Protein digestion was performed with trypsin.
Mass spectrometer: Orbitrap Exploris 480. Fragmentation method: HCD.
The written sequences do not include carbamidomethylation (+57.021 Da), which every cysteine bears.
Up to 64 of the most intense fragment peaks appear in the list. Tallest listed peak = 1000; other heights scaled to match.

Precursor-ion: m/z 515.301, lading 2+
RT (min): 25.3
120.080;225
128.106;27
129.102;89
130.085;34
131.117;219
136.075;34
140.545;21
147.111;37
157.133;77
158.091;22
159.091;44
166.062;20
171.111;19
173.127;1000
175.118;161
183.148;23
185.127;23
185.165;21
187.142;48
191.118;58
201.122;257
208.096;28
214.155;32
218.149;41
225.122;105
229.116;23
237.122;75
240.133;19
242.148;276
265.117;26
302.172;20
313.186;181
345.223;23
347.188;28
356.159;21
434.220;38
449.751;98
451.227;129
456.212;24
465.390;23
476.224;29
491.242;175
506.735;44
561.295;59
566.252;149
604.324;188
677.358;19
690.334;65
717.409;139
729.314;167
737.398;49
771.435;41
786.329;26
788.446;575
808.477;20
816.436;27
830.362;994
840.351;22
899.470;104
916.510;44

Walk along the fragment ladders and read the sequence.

The precursor ion (m/z 515.301, charge 2+) has a neutral mass of 1028.587 Da.

y ladder (C-terminus first), start = water + proton (19.018):
y1 147.111: +128.093 = K
y2 218.149: +71.038 = A
y3 347.188: +129.039 = E
y4 434.220: +87.032 = S
y5 491.242: +57.022 = G
y6 604.324: +113.082 = L/I
y7 717.409: +113.085 = L/I
y8 788.446: +71.037 = A
y9 916.510: +128.064 = Q
Remaining mass between the last y ion and MH+: 113.08 = L/I

From the N-terminus, the b series, with one proton (1.007) as its origin:
b2 242.148: +241.141 = tentatively L/I + Q, order unknown
b3 313.186: +71.038 = A

Matched peptide: LQALLGSEAK. Calculated mass: 1028.587 Da. Note that the steps do not separate L from I.

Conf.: 0.99
Fragment assignments:
y1-H2O: 129.102
y1-NH3: 130.085
y1: 147.111
y2-NH3: 201.122
a2: 214.155
y2: 218.149
b2-NH3: 225.122
y5-H2O++: 237.122
b2: 242.148
b3: 313.186
y3: 347.188
y4: 434.220
y9-H2O++: 449.751
y5: 491.242
y6: 604.324
y7: 717.409
y8: 788.446
y9-NH3: 899.470
y9: 916.510
Likely interfering peptide: TVTYDFER, charge 2, m/z 515.75; its peaks: y1 175.118, y3 451.227, y4 566.252, y5 729.314, y6 830.362